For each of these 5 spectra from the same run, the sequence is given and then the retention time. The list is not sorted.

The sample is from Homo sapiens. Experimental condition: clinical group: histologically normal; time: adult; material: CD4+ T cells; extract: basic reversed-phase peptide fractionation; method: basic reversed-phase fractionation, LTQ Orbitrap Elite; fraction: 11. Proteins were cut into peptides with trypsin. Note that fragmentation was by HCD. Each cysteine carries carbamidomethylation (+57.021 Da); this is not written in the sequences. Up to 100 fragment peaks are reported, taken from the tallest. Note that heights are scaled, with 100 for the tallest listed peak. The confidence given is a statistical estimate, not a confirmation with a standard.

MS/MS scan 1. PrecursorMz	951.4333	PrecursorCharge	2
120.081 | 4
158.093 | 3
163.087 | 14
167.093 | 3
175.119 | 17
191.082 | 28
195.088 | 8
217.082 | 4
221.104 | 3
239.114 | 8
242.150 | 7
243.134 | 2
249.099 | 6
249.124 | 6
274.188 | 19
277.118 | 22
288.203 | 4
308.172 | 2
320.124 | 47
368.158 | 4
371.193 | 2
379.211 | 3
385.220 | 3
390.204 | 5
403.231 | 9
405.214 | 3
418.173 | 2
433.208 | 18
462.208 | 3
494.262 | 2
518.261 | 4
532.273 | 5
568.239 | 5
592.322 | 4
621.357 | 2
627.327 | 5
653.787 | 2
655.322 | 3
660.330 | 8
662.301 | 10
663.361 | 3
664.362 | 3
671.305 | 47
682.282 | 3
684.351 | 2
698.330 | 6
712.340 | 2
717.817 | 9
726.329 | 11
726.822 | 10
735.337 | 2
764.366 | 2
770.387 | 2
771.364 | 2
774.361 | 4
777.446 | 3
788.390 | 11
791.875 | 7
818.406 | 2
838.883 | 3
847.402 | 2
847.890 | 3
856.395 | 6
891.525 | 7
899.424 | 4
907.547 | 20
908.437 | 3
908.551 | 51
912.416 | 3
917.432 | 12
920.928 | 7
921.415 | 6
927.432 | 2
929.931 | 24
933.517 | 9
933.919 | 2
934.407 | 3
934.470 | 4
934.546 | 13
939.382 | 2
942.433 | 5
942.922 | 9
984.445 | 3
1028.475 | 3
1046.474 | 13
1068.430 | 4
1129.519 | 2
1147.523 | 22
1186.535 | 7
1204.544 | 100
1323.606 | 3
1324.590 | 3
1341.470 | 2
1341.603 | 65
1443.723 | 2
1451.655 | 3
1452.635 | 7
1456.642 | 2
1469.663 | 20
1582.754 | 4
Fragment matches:
- y1, 175.119
- y2, 274.188
- y3, 403.231
- y4, 532.273
- y5, 660.330
- y6, 788.390
- y7, 917.432
- y8, 1046.474
- y9, 1147.523
- y10, 1204.544
- y11, 1341.603
- y11^2+, 671.305
- y12, 1469.663
- y12^2+, 735.337
- y13, 1582.754
- y13^2+, 791.875
- b1, 191.082
- b2, 320.124
- b3, 433.208
- b5, 698.330
- b7, 856.395
- y1-17, 158.093
- y3-18, 385.220
- y6-18, 770.387
- y6-17, 771.364
- y7-18, 899.424
- y9-18, 1129.519
- y10-18, 1186.535
- y11-18^2+, 662.301
- y12-18, 1451.655
- y12-17, 1452.635
- y12-18^2+, 726.329
- y12-17^2+, 726.822
- y14-17^2+, 847.890
- a1, 163.087
- a3, 405.214
- parent-18^2+, 942.433
- parent-17^2+, 942.922
- internal HG-28, 167.093
- internal HG, 195.088
- internal LQ, 242.150
- internal EL, 243.134
- internal ELQ, 371.193
- internal LQH, 379.211
- imm. F, 120.081
Likeliest peptide: (carb)-FELQHGTEEQQEEVR
Conf.: firm, 99%
Close rivals: none
Retention time: 41.3 min

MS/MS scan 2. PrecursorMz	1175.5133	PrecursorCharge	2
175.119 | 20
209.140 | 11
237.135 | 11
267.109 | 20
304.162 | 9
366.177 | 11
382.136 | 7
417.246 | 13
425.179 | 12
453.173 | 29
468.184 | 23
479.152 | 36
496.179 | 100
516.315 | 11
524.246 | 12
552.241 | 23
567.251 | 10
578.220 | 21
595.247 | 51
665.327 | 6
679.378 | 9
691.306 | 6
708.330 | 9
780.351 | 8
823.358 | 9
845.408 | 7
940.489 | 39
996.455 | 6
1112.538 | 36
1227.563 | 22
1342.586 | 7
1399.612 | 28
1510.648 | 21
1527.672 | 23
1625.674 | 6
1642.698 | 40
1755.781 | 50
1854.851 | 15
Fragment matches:
- y1, 175.119
- y2, 304.162
- y3, 417.246
- y4, 516.315
- y5, 679.378
- y7, 940.489
- y9, 1112.538
- y10, 1227.563
- y11, 1342.586
- y12, 1399.612
- y13, 1527.672
- y14, 1642.698
- y15, 1755.781
- y16, 1854.851
- y17^2+, 996.455
- b4, 496.179
- b5, 595.247
- b6, 708.330
- b7, 823.358
- y12-18^2+, 691.306
- y13-17, 1510.648
- y14-17, 1625.674
- a4, 468.184
- a5, 567.251
- internal HV-28, 209.140
- internal HV, 237.135
- internal EH, 267.109
- internal EHV, 366.177
- internal DEH, 382.136
- internal NFY, 425.179
- internal NFYV, 524.246
Likeliest peptide: (carb)-ADEHVIDQGDDGDNFYVIER
Conf.: firm, 99%
Close rivals: none
Retention time: 55.6 min

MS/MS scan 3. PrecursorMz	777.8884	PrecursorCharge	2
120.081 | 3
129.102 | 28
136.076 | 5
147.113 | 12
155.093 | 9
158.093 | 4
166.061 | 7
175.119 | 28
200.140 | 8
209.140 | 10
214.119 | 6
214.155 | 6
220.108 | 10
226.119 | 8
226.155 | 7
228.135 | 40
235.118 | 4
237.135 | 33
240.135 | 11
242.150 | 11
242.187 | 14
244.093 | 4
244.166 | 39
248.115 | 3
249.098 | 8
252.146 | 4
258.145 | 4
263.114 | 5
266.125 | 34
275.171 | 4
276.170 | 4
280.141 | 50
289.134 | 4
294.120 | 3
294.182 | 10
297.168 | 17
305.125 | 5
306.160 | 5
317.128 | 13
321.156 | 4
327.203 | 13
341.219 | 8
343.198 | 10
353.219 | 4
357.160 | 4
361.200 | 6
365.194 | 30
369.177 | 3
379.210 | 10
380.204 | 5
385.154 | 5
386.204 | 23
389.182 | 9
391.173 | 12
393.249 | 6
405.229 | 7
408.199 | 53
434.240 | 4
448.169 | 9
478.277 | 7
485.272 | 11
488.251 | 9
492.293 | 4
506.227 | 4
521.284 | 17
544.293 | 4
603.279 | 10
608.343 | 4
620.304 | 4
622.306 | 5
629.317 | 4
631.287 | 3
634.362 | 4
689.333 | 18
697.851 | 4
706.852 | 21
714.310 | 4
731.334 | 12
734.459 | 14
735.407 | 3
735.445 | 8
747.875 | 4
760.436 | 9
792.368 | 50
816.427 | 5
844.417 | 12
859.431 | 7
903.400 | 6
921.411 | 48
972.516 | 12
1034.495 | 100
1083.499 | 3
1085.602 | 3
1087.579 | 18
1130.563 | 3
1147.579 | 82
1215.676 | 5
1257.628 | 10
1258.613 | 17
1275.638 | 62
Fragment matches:
- y1, 175.119
- y2, 306.160
- y3, 405.229
- y7, 792.368
- y8, 921.411
- y9, 1034.495
- y10, 1147.579
- y11, 1275.638
- y12^2+, 706.852
- b2, 280.141
- b3, 408.199
- b4, 521.284
- b5, 634.362
- y1-17, 158.093
- y2-17, 289.134
- y5-17, 631.287
- y8-18, 903.400
- y11-18, 1257.628
- y11-17, 1258.613
- y11-18^2+, 629.317
- y12-18^2+, 697.851
- b3-17, 391.173
- a2, 252.146
- a3, 380.204
- internal QI-28, 214.155
- internal QI, 242.150
- internal NE, 244.093
- internal HQ, 266.125
- internal HQI, 379.210
- internal HQIL, 492.293
Likeliest peptide: (carb)-VHQILEGSNEVMR
Conf.: firm, 99%
Close rivals: none
Retention time: 53.2 min

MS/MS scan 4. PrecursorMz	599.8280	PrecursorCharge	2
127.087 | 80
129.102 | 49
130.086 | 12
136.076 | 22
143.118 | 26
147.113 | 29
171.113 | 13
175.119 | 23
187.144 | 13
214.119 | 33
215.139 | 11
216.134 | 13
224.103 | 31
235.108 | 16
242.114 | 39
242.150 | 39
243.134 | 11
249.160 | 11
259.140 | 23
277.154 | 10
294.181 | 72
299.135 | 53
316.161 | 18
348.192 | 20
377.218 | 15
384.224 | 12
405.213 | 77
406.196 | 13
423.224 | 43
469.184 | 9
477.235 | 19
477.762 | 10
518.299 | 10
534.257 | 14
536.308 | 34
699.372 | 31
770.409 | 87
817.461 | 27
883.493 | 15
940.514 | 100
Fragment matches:
- y1, 147.113
- y2, 294.181
- y3, 423.224
- y4, 536.308
- y5, 699.372
- y6, 770.409
- y7, 883.493
- y8, 940.514
- b2, 259.140
- b3, 316.161
- y1-18, 129.102
- y1-17, 130.086
- y2-17, 277.154
- y3-18, 405.213
- y3-17, 406.196
- y4-18, 518.299
- b2-17, 242.114
- b3-17, 299.135
- internal GI-28, 143.118
- internal GI, 171.113
- internal IE-28, 215.139
- internal AY, 235.108
- internal GIA, 242.150
- internal IE, 243.134
- internal IAY, 348.192
- internal AYIE, 477.235
- imm. Y, 136.076
Likeliest peptide: (carb)-SKGIAYIEFK
Conf.: firm, 99%
Close rivals: none
Retention time: 53.7 min

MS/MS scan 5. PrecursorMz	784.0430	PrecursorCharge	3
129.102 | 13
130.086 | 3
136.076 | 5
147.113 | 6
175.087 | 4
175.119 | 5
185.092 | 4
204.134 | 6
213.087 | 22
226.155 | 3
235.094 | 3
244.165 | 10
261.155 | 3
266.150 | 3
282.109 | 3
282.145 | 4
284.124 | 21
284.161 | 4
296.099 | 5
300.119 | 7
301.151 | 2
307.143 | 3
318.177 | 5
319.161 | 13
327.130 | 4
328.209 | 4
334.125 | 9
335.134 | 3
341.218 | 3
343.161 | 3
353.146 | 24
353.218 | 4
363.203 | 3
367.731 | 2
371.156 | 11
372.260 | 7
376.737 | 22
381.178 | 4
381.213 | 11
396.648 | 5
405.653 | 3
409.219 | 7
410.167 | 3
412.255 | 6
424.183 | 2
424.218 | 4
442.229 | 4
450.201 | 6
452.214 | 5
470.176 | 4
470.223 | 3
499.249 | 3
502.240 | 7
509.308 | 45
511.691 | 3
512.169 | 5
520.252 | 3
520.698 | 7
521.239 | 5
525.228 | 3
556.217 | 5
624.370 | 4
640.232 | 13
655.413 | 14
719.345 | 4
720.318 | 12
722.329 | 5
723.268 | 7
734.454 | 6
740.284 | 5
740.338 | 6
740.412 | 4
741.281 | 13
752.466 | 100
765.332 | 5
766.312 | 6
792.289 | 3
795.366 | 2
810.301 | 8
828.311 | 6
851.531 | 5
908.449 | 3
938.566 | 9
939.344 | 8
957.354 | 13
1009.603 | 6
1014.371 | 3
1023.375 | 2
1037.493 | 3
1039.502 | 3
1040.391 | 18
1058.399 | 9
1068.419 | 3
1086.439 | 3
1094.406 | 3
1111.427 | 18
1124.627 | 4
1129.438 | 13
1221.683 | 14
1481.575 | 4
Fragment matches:
- y1, 147.113
- y2, 244.165
- y3, 372.260
- y6, 655.413
- y6^2+, 328.209
- y7, 752.466
- y7^2+, 376.737
- y8, 851.531
- y9, 938.566
- y10, 1009.603
- y11, 1124.627
- y12, 1221.683
- b2, 296.099
- b4, 512.169
- b5, 640.232
- b6, 741.281
- b7, 828.311
- b8, 957.354
- b9, 1058.399
- b10, 1129.438
- y1-18, 129.102
- y1-17, 130.086
- y2-18, 226.155
- y7-18, 734.454
- y7-18^2+, 367.731
- b6-18, 723.268
- b7-18, 810.301
- b7-18^2+, 405.653
- b8-18, 939.344
- b8-18^2+, 470.176
- b9-18, 1040.391
- b9-18^2+, 520.698
- b10-18, 1111.427
- b10-18^2+, 556.217
- b14-18, 1481.575
- internal PS, 185.092
- internal PD, 213.087
- internal SVP-18, 266.150
- internal PPS, 282.145
- internal APD, 284.124
- internal SVP, 284.161
- internal PDAS, 371.156
- internal SVPP, 381.213
- internal PSVK, 412.255
- internal PDASV, 470.223
- internal PPSVK, 509.308
Likeliest peptide: (carb)-DHTDQTSETAPDASVPPSVKPK
Conf.: firm, 99%
Close rivals: none
Retention time: 25.1 min